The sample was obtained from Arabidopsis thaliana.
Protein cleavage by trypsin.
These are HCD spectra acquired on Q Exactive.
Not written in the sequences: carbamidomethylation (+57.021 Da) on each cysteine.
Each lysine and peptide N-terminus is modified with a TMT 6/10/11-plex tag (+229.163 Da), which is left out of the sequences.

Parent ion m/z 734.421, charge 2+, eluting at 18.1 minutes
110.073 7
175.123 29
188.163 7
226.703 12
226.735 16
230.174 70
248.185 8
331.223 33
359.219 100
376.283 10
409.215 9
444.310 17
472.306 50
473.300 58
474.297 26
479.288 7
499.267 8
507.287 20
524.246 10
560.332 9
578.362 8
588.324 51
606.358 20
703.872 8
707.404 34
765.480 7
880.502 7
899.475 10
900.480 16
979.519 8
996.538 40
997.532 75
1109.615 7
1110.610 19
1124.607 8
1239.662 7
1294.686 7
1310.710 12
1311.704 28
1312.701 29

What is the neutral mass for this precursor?
Evaluating 2 × (m/z − 1.00728) gives 1466.827 Da.

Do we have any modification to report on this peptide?
Modifications to report: none.

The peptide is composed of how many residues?
11 amino acid residues.

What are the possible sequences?
ELPPVDDQVAR (0.99)

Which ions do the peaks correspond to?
{"175.12": "y(1)", "230.17": "tag ion", "331.22": "a(1)", "359.22": "b(1)", "409.22": "int. PPVD", "444.31": "a(2)", "472.31": "b(2)", "473.30": "y(4)", "474.30": "y(4) M+1", "524.25": "int. PPVDD", "588.32": "y(5)", "765.48": "b(5)", "880.50": "b(6)", "899.48": "y(8)", "979.52": "y(9)-NH3", "996.54": "y(9)", "1109.62": "y(10)"}

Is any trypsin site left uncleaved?
No missed cleavages.